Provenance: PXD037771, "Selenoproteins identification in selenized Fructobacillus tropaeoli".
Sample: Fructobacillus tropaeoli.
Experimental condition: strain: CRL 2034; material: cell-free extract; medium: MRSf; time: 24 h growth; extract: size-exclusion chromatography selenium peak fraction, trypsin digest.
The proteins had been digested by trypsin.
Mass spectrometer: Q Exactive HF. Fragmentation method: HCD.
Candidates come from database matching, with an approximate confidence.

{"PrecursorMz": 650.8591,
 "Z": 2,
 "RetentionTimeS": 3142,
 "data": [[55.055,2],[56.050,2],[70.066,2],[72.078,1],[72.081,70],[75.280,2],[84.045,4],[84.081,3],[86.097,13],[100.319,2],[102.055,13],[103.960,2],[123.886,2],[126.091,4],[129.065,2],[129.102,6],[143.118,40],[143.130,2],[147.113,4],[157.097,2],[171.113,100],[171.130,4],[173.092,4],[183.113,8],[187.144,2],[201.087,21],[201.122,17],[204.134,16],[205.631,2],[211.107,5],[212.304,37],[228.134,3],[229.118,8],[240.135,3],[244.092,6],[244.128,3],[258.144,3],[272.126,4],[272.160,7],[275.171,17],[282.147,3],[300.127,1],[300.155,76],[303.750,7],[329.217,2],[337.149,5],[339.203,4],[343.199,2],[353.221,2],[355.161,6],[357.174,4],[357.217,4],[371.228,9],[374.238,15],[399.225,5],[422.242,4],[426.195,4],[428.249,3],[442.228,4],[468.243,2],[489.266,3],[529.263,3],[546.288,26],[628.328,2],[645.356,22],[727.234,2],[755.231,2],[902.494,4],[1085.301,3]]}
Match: VAEVGSIVGDVAGK
Estimated confidence: 99%
Calculated mass: 1299.7034 Da; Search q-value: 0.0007; Taxon: Fructobacillus tropaeoli; Neutral mass: 1299.704 Da
Marked peaks: 171.113 [b2], 300.155 [b3], 72.081 [imm V], 143.118 [a2], 546.288 [y6], 645.356 [y7], 201.087 [internal AE], 275.171 [y3], 201.122 [internal SI], 204.134 [y2], 374.238 [y4], 86.097 [imm L/I], 102.055 [imm E], 371.228 [a4], 229.118 [internal EV], 183.113 [internal SI-18], 272.160 [a3], 129.102 [y1-18], 399.225 [b4], 211.107 [internal EV-18], 357.217 [y4-17], 272.126 [internal VGD], 84.045 [imm E-18], 902.494 [y10], 147.113 [y1], 173.092 [internal AE-28], 357.174 [internal AEVG], 489.266 [y5], 228.134 [internal VAG], 529.263 [y6-17], 84.081 [imm K-17], 258.144 [y3-17], 282.147 [b3-18], 244.128 [internal VGS], 628.328 [y7-17], 129.065 [internal AG], 157.097 [internal VG]